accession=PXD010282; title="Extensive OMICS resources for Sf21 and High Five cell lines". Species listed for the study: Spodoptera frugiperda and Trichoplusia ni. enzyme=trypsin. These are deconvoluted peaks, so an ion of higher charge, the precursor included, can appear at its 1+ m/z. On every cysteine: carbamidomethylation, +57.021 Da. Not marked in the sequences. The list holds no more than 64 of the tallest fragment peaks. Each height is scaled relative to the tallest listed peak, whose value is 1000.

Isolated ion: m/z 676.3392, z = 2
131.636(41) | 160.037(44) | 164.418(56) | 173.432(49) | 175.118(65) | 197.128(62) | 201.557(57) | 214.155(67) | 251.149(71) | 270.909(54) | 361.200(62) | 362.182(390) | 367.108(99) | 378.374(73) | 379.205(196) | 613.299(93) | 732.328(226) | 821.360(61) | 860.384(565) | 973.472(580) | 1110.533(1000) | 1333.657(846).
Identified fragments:
175.118,y1
214.155,a2
251.149,LH internal
361.200,b3-H2O
362.182,b3-NH3
379.205,b3
732.328,y6
860.384,y7
973.472,y8
1110.533,y9
Putative peptide: QLHLQQENGER
Posterior probability: 0.99
Monoisotopic mass: 1350.6640 Da
Precursor mass error: -0.1 ppm
Share of listed intensity explained: 68%
Protein: Methylosome subunit pICln-like (LOC113505175, A0A7E5WTS1)
Residues: 187-197
Measured neutral mass: 1350.664 Da
Residues whose order the peaks leave open: Q1-L2, Q6-E10